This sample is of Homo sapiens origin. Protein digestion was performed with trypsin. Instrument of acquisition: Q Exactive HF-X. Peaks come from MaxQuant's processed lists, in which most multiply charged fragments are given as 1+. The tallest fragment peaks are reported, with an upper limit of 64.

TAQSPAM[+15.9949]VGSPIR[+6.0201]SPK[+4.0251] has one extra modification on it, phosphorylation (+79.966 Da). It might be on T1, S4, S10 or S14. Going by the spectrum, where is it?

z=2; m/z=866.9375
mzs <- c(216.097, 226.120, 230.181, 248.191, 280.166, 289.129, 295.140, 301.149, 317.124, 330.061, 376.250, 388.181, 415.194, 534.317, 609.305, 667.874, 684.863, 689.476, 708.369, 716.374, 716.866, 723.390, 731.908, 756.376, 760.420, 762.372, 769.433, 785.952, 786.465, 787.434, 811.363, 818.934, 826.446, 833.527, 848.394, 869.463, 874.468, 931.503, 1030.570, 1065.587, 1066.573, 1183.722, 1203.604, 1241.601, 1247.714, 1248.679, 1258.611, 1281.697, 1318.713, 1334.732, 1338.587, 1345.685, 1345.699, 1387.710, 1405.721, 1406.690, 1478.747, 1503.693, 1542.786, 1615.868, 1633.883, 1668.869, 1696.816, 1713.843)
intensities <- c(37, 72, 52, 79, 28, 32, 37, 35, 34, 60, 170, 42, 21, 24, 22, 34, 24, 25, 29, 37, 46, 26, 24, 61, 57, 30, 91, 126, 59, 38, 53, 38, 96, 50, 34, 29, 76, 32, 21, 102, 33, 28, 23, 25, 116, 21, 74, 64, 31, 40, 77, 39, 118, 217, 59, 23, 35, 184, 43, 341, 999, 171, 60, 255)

The modification is located at S14, i.e. TAQSPAM[+15.9949]VGSPIR[+6.0201]S[+79.9663]PK[+4.0251]. It is S14, and not S10, that fits y3 at 415.194, y6 at 787.434 and b13 at 1318.713. ion(s): b4 at 388.181, y7 at 874.468 and y12 at 1345.699 | fits: S14 | does not fit: S4. Agreement with y13²⁺ at 716.866, y7 at 874.468 and y12 at 1345.699 is found for S14 but not for T1.

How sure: very strong, 99%
Fragment matches: 230.181 y2-H2O | 248.191 y2 | 301.149 b3 | 388.181 b4 | 415.194 y3 | 667.874 y13-H3PO4²⁺ | 684.863 y13-CH4SO²⁺ | 689.476 y6-H3PO4 | 716.866 y13²⁺ | 731.908 y14-H3PO4²⁺ | 769.433 y6-H2O | 787.434 y6 | 833.527 y8-H3PO4 | 874.468 y7 | 931.503 y8 | 1030.570 y9 | 1247.714 y12-H3PO4 | 1281.697 y12-CH4SO | 1318.713 b13 | 1334.732 y13-H3PO4 | 1345.699 y12 | 1387.710 b14-H3PO4 | 1542.786 y14-H2O